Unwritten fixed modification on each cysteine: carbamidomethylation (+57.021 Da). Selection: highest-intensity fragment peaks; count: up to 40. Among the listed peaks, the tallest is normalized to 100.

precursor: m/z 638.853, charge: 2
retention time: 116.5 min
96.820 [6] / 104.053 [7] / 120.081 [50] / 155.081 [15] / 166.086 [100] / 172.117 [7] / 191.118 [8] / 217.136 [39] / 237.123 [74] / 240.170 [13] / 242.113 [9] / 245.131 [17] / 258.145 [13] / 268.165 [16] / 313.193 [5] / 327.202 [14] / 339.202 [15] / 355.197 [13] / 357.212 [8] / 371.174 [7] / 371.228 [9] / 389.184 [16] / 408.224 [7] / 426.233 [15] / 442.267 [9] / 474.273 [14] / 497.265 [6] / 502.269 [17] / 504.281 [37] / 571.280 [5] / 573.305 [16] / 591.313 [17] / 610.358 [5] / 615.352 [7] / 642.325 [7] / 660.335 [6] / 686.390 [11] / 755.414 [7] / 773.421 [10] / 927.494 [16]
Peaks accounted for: 166.09 -> y1 +F | 237.12 -> y2 +A | 504.28 -> y5 +PGI | 591.31 -> y6 +S | 245.13 -> b2 +MI | 389.18 -> b4 +SG | 502.27 -> b5 +I | 615.35 -> b6 +L | 686.39 -> b7 +A | 773.42 -> b8 +S | 927.49 -> b10 +PG | 573.31 -> y6-H2O | 371.17 -> b4-H2O | 755.41 -> b8-H2O | 217.14 -> a2 | 474.27 -> a5 | 155.08 -> internal-PG | 242.11 -> internal-SPG | 258.15 -> internal-ISG | 268.17 -> internal-PGI | 339.20 -> internal-PGIA | 355.20 -> internal-SPGI | 371.23 -> internal-ISGI | 104.05 -> Imm-M | 120.08 -> Imm-F
Suggested sequence: MISGILASPGIAF (high)
Molecular formula: C59H97N13O16S; Intensity explained: 82%; Cleavages seen: 9 of 12; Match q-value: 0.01; Species: Escherichia coli; Neutral mass: 1275.691 Da; Specificity: one end was not made by the enzyme; Residues the ladder does not order: M1-I2, S3-G4, P9-G10

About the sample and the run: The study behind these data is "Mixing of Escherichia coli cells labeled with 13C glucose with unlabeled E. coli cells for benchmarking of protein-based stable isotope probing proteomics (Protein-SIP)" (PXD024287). Origin (species): Escherichia coli. Digestion of the proteins employed trypsin. MS instrument: Q Exactive Plus | fragmentation: HCD.